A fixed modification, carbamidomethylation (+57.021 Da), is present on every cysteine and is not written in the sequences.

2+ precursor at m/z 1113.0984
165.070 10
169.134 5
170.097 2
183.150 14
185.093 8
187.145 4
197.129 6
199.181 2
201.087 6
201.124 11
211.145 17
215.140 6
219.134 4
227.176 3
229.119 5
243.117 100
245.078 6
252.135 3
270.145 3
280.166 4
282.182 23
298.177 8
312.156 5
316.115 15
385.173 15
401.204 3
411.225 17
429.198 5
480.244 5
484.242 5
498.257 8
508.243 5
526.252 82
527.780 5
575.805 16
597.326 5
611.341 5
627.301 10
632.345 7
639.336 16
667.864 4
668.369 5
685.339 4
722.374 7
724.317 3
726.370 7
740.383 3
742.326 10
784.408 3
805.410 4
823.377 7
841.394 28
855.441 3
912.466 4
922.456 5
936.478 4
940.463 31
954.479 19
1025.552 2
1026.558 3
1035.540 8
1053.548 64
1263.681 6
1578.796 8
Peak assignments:
* 219.134 = y_2
* 197.129 = b_2
* 298.177 = b_3
* 484.242 = b_5
* 597.326 = b_6
* 726.370 = b_7
* 841.394 = b_8
* 940.463 = b_9
* 1053.548 = b_10
* 1263.681 = b_12
* 1578.796 = b_15
* 201.124 = y_2-H2O
* 280.166 = b_3-H2O
* 823.377 = b_8-H2O
* 922.456 = b_9-H2O
* 1035.540 = b_10-H2O
* 169.134 = a_2
* 912.466 = a_9
* 1025.552 = a_10
* 252.135 = int PTA-H2O
* 270.145 = int PTA
* 282.182 = int PLA
* 316.115 = int AED
* 385.173 = int PTAD
* 401.204 = int TADL
* 411.225 = int PLAE
* 429.198 = int ADLE
* 498.257 = int PTADL
* 526.252 = int PLAED
* 627.301 = int PTADLE
* 639.336 = int PLAEDI
* 1026.558 = a_10 13C
Assignment: VPTADLEDVLPLAEDITTILS [99%]
Modified residues: none
Chemical formula: C99H165N21O36
Calculated mass: 2224.1726 Da
Precursor error: +4.3 ppm
Intensity explained: 58%
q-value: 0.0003
Protein match: Vitamin D-binding protein (GC, F6T0P6)
Organism: Equus caballus
Neutral mass: 2224.182 Da

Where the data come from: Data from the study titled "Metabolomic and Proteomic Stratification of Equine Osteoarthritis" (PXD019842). Origin (species): Equus caballus. The sample: material: synovial fluid; extract: ProteoMiner depleted. Proteins were subjected to digestion with trypsin. The peptides were measured on Q Exactive.